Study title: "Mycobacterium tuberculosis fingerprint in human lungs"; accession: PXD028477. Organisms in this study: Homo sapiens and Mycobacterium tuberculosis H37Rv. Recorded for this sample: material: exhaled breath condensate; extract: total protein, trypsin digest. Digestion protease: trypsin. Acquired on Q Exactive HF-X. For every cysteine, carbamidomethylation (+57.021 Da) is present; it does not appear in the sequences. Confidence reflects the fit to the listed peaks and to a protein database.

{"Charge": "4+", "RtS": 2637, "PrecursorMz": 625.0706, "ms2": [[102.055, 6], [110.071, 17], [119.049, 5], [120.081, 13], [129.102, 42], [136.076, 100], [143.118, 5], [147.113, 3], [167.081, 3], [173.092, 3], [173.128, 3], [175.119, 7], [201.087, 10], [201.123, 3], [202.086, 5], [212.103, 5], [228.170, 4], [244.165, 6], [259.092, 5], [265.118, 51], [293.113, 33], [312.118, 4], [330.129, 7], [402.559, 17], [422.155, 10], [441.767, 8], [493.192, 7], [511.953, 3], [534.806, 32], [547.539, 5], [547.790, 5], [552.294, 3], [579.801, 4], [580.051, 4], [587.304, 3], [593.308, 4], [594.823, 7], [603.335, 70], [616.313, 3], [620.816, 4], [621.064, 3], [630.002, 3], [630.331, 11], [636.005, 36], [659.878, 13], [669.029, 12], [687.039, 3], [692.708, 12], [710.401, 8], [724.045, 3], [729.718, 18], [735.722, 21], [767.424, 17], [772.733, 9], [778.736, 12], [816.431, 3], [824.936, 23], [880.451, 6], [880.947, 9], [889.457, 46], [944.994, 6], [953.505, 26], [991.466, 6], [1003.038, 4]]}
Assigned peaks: y1 (175.119), y7++ (441.767), y8++ (534.806), y9++ (603.335), y9+++ (402.559), y10++ (659.878), y11++ (710.401), y12++ (767.424), y12+++ (511.953), y13++ (824.936), y14++ (889.457), y14+++ (593.308), y15++ (953.505), y15+++ (636.005), y16++ (1003.038), y16+++ (669.029), y17+++ (692.708), y18+++ (735.722), y19+++ (778.736), b2 (293.113), b3 (422.155), b4 (493.192), y9-NH3++ (594.823), y13-NH3++ (816.431), y14-H2O++ (880.451), y14-NH3++ (880.947), y15-NH3++ (944.994), a2 (265.118), prec-NH3++++ (620.816), internal-EA-CO (173.092), internal-EA (201.087), internal-VK (228.170), internal-EE (259.092), internal-EEA-H2O (312.118), internal-EEA (330.129), Imm-E (102.055), Imm-H (110.071), Imm-Y (136.076), prec-NH3++++ iso1 (621.064)
Match: YEEAVKEDNTIHWTRPQKPR
Reliability: firm, 99%
Other candidates: none
Calculated mass: 2496.2510 Da
Share of listed intensity explained: 80%
Bond coverage: 14 of 19
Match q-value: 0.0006
Source protein: Alpha-2-macroglobulin (A2M, Q7SIH1)
Position in protein: 1208-1227
Observed mass: 2496.253 Da
Cleavage: one end was not made by the enzyme